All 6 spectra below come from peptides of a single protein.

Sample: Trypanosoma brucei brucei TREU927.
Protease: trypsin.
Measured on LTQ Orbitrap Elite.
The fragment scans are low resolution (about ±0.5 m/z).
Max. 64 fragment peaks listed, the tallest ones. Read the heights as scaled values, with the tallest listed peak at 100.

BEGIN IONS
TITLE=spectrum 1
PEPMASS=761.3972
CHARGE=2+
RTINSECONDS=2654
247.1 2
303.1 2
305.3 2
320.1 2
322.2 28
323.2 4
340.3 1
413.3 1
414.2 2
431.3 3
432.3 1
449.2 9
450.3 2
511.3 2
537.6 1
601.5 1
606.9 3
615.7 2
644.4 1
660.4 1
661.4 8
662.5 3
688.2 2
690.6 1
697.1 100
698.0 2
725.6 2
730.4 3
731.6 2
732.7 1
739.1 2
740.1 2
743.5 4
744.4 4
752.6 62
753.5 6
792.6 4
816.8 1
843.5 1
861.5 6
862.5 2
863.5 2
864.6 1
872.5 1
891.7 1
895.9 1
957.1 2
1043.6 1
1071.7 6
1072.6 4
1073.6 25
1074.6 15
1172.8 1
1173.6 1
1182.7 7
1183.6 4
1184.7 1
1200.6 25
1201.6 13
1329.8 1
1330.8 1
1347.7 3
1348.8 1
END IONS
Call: EYRPLAMPIEFR [very high]
What each peak is:
322.2	y2
661.4	y5
863.5	y7
1073.6	y9
615.7	y10^2+
697.1	y11^2+
449.2	b3
730.4	b6
861.5	b7
1071.7	b9
1200.6	b10
1347.7	b11
431.3	b3-18
1182.7	b10-18
752.6	parent-18^2+
450.3	b3 isotope
662.5	y5 isotope
862.5	b7 isotope
864.6	y7 isotope
1072.6	b9 isotope
1074.6	y9 isotope
1201.6	b10 isotope
1348.8	b11 isotope

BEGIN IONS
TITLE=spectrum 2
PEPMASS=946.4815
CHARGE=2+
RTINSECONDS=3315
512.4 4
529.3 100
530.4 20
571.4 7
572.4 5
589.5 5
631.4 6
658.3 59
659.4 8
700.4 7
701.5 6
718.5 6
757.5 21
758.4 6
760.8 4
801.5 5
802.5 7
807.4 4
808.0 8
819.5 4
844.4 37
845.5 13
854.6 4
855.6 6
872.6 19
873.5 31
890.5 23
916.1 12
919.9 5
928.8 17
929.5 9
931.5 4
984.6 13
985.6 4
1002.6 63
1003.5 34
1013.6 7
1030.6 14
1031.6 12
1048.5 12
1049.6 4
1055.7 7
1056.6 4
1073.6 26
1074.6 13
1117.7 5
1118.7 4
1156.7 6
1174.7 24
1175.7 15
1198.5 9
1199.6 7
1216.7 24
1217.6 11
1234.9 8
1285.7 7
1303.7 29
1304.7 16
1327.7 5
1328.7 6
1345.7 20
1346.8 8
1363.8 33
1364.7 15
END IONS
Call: LFNTLETAGTSVEPWAR [very high]
What each peak is:
529.3	y4
658.3	y5
757.5	y6
844.4	y7
1002.6	y9
1073.6	y10
1174.7	y11
1303.7	y12
589.5	b5
718.5	b6
819.5	b7
890.5	b8
1048.5	b10
1363.8	b13
512.4	y4-17
1055.7	y10-18
1156.7	y11-18
1285.7	y12-18
571.4	b5-18
700.4	b6-18
801.5	b7-18
802.5	b7-17
872.6	b8-18
873.5	b8-17
1030.6	b10-18
1117.7	b11-18
1216.7	b12-18
1345.7	b13-18
530.4	y4 isotope
659.4	y5 isotope
758.4	y6 isotope
845.5	y7 isotope
1003.5	y9 isotope
1049.6	b10 isotope
1074.6	y10 isotope
1175.7	y11 isotope
1304.7	y12 isotope
1346.8	b13-18 isotope
1364.7	b13 isotope

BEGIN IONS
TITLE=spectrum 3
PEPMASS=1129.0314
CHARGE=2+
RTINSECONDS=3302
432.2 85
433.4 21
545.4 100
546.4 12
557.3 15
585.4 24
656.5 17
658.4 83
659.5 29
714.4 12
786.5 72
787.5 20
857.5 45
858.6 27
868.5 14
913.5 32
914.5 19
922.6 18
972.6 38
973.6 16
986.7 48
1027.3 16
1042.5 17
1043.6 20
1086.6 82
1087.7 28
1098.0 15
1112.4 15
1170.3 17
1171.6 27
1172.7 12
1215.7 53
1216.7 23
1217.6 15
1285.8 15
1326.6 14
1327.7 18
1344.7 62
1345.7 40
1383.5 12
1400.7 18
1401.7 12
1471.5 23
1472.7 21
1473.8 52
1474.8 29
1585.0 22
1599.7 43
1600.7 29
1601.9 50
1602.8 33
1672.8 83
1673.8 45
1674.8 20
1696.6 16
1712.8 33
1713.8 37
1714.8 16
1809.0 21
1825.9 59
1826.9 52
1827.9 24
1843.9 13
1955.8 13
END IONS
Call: DAVEGIAQEEENDAQLLQER [very high]
What each peak is:
432.2	y3
545.4	y4
658.4	y5
786.5	y6
857.5	y7
972.6	y8
1086.6	y9
1215.7	y10
1344.7	y11
1473.8	y12
1601.9	y13
1672.8	y14
986.7	y17^2+
585.4	b6
656.5	b7
913.5	b9
1042.5	b10
1171.6	b11
1400.7	b13
1471.5	b14
1599.7	b15
1712.8	b16
1825.9	b17
1326.6	y11-18
1327.7	y11-17
1027.3	y18-18^2+
1383.5	b13-17
1809.0	b17-17
557.3	a6
433.4	y3 isotope
546.4	y4 isotope
659.5	y5 isotope
787.5	y6 isotope
858.6	y7 isotope
914.5	b9 isotope
973.6	y8 isotope
1087.7	y9 isotope
1172.7	b11 isotope
1216.7	y10 isotope
1345.7	y11 isotope
1401.7	b13 isotope
1472.7	b14 isotope
1474.8	y12 isotope
1600.7	b15 isotope
1602.8	y13 isotope
1673.8	y14 isotope
1713.8	b16 isotope
1826.9	b17 isotope

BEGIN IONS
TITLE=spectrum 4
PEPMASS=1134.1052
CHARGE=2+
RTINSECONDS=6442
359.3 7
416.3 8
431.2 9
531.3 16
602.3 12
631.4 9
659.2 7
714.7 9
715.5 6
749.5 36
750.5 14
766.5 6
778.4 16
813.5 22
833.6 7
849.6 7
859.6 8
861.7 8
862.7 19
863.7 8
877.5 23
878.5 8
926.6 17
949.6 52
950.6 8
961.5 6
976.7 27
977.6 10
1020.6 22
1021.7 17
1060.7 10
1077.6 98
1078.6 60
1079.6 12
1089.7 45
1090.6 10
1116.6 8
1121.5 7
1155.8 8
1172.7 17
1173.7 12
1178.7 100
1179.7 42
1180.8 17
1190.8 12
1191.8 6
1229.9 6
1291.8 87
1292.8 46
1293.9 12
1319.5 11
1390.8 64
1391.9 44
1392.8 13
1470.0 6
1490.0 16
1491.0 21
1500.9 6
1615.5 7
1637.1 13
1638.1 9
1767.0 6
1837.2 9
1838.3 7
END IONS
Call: YPGLAEFVVLTGASLFAGDALR [very high]
What each peak is:
359.3	y3
531.3	y5
602.3	y6
749.5	y7
862.7	y8
949.6	y9
1020.6	y10
1077.6	y11
1178.7	y12
1291.8	y13
1390.8	y14
1490.0	y15
1637.1	y16
1837.2	y18
431.2	b4
631.4	b6
778.4	b7
877.5	b8
976.7	b9
1089.7	b10
1190.8	b11
1060.7	y11-17
859.6	b8-18
1172.7	b11-18
1229.9	b12-18
1500.9	b15-18
849.6	a8
863.7	y8 isotope
878.5	b8 isotope
950.6	y9 isotope
977.6	b9 isotope
1021.7	y10 isotope
1078.6	y11 isotope
1090.6	b10 isotope
1173.7	b11-18 isotope
1179.7	y12 isotope
1191.8	b11 isotope
1292.8	y13 isotope
1391.9	y14 isotope
1638.1	y16 isotope
1838.3	y18 isotope

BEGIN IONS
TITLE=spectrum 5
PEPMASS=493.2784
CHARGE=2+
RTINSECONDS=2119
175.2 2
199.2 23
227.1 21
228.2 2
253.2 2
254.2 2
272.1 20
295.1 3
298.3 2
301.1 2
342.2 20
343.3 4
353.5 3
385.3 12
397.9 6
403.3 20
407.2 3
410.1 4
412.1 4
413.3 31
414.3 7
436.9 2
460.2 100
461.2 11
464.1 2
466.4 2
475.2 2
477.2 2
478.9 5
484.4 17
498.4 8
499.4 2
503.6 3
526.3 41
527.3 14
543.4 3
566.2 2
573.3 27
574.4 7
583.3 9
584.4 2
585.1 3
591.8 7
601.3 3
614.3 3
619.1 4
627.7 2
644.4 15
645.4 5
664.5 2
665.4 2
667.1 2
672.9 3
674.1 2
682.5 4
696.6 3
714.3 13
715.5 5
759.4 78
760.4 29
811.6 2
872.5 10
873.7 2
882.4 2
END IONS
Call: ILDALGMPR [very high]
What each peak is:
175.2	y1
272.1	y2
403.3	y3
460.2	y4
573.3	y5
644.4	y6
759.4	y7
872.5	y8
227.1	b2
342.2	b3
413.3	b4
526.3	b5
583.3	b6
714.3	b7
254.2	y2-18
199.2	a2
385.3	a4 or y3-18
484.4	parent-18^2+
414.3	b4 isotope
461.2	y4 isotope
527.3	b5 isotope
574.4	y5 isotope
584.4	b6 isotope
645.4	y6 isotope
715.5	b7 isotope
760.4	y7 isotope
873.7	y8 isotope

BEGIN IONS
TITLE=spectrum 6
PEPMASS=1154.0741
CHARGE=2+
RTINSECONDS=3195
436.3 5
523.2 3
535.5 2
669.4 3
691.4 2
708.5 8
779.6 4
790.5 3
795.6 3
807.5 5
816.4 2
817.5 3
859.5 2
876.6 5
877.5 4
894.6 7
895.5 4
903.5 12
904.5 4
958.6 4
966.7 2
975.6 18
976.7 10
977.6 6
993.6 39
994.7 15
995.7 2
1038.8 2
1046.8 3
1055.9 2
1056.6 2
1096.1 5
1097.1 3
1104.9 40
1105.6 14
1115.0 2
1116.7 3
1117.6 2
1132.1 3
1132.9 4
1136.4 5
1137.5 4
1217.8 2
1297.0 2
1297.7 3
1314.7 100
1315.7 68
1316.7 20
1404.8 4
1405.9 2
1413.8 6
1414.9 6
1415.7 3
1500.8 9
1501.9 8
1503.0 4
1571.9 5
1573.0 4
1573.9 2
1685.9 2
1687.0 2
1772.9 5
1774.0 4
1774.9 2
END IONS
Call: VPPLQSNASVPTNVSFYEMAR [very high]
What each peak is:
669.4	y5
816.4	y6
903.5	y7
1116.7	y9
1217.8	y10
1314.7	y11
1413.8	y12
1500.8	y13
1571.9	y14
1685.9	y15
1772.9	y16
1104.9	y20^2+
535.5	b5
807.5	b8
894.6	b9
993.6	b10
1404.8	b14
1297.7	y11-17
790.5	b8-17
876.6	b9-18
975.6	b10-18
708.5	a7
779.6	a8
895.5	b9 isotope
904.5	y7 isotope
994.7	b10 isotope
1117.6	y9 isotope
1315.7	y11 isotope
1405.9	b14 isotope
1414.9	y12 isotope
1501.9	y13 isotope
1573.0	y14 isotope
1687.0	y15 isotope
1774.0	y16 isotope

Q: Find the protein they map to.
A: Enoyl-CoA hydratase/isomerase domain-containing protein (Tb11.01.1910, Q383R4).

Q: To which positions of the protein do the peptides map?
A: EYRPLAMPIEFR (33-44), YPGLAEFVVLTGASLFAGDALR (464-485), ILDALGMPR (728-736), VPPLQSNASVPTNVSFYEMAR (982-1002), DAVEGIAQEEENDAQLLQER (1052-1071), LFNTLETAGTSVEPWAR (1072-1088).

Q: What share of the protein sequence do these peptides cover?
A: They cover 101 of 1211 residues (8%).